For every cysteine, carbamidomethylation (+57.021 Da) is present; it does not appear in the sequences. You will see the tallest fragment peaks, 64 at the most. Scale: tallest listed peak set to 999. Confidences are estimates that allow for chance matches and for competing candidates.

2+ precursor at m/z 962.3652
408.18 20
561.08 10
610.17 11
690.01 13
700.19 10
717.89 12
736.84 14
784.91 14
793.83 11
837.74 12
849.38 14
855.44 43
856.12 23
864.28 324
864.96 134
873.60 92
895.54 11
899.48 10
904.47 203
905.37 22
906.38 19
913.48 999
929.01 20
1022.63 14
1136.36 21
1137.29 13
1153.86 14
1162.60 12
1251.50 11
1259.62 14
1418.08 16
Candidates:
1. (pyro)-QKS(ph)VS(ph)DDDSEETQKGK - more likely than not
2. (pyro)-QKS(ph)VSDDDS(ph)EETQKGK - less likely
Organism: Mus musculus
Precursor neutral mass: 1922.716 Da
Assignments (top candidate): 408.18 = b4-98, 690.01 = b6-98, 913.48 = p-98^2

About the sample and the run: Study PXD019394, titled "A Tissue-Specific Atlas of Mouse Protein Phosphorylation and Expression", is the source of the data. The analysed material came from Mus musculus. Recorded for this sample: run type: fraction series; material: testis; extract: phosphopeptides, SCX-IMAC enrichment; fraction: 11. The protease used was trypsin. Instrument: LTQ Orbitrap; fragmentation: CID. Low-resolution MS/MS; allow 0.5 m/z on fragment masses.